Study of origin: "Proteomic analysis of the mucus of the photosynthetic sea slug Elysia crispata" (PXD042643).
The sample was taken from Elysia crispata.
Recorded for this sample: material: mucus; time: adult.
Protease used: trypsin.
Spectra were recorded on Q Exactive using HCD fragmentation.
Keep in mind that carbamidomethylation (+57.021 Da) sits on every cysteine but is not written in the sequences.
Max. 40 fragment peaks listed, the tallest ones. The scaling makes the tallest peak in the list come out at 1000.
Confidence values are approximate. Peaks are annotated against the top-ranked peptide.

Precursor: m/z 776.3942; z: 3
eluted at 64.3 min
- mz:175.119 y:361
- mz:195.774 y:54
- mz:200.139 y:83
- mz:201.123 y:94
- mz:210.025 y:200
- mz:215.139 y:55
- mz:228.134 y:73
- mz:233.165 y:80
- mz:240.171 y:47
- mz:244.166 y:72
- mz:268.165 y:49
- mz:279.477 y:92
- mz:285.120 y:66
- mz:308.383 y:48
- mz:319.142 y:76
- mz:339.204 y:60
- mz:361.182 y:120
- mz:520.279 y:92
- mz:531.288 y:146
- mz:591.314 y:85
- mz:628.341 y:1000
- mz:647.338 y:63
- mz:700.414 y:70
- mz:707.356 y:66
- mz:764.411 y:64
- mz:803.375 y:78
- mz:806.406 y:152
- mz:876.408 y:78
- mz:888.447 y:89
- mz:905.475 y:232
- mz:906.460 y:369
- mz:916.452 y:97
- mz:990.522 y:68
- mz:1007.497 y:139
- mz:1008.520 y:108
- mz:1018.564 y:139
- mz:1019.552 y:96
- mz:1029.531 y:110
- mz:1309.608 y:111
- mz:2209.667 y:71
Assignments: 175.119 (y1), 361.182 (y3), 531.288 (y5), 628.341 (y6), 906.460 (y8), 1007.497 (y9), 1309.608 (y13), 520.279 (b4), 591.314 (b5), 806.406 (b7), 905.475 (b8), 1018.564 (b9), 339.204 (b3-H2O), 888.447 (b8-NH3), 201.123 (internal TV), 268.165 (internal PGI)
Top candidate: KDLYANTVLSGGTTMFPGIADR, high
PTMs: none | Molecular formula: C102H163N27O33S | Monoisotopic mass: 2326.1627 Da | Precursor mass error: -0.8 ppm | Bond coverage: 11 of 21